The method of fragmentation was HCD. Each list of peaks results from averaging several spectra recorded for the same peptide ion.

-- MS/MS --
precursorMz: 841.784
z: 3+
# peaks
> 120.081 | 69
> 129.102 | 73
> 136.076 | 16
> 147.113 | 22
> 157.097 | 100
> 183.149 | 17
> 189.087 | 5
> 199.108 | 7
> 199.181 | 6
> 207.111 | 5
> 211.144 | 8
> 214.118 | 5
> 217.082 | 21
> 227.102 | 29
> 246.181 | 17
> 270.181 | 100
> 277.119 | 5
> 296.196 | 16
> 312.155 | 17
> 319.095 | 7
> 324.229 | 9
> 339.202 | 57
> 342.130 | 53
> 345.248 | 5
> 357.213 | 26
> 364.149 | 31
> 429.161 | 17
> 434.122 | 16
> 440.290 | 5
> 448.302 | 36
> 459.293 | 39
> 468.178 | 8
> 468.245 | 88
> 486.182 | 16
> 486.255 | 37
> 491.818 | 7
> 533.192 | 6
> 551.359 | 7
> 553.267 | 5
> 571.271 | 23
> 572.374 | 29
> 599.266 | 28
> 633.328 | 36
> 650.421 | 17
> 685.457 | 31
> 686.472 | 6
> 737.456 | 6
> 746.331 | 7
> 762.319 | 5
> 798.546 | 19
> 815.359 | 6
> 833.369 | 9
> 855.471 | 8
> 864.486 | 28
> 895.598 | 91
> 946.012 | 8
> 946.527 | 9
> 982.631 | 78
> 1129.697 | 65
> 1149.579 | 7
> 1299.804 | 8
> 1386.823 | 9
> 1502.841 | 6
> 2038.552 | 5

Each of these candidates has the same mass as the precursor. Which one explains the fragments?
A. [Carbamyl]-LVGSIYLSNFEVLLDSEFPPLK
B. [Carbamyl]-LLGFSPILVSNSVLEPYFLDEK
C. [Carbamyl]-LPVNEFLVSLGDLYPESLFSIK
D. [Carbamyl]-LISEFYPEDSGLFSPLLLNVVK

Answer: D ([Carbamyl]-LISEFYPEDSGLFSPLLLNVVK).

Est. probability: 0.99
Peak assignments: 270.181 is b2 | 157.097 is b1 | 895.598 is y8 | 468.245 is b4-H2O | 982.631 is y9 | 129.102 is a1 | 120.081 is imm. F | 1129.697 is y10 | 339.202 is b3-H2O | 342.130 is PED internal | 459.293 is y4 | 486.255 is b4 | 448.302 is y8^2 | 633.328 is b5 | 685.457 is y6 | 364.149 is SEF internal | 227.102 is PE internal | 572.374 is y5 | 599.266 is PEDSGL internal | 864.486 is y16^2 | 357.213 is b3 | 147.113 is y1 | 217.082 is SE internal | 798.546 is y7 | 183.149 is PL-CO internal | 650.421 is PLLLNV internal | 246.181 is y2 | 429.161 is PEDS internal | 136.076 is imm. Y | 486.182 is PEDSG internal | 1386.823 is y13 | 324.229 is PLL internal | 946.527 is y17^2 M+1 | 211.144 is PL internal | 1299.804 is y12 | 855.471 is y16-H2O^2 | 946.012 is y17^2 | 491.818 is y9^2 | 551.359 is PLLLN internal | 199.108 is PE-CO internal | 277.119 is EF internal | 214.118 is NV internal | 440.290 is LLNV internal | 189.087 is SE-CO internal | 345.248 is y3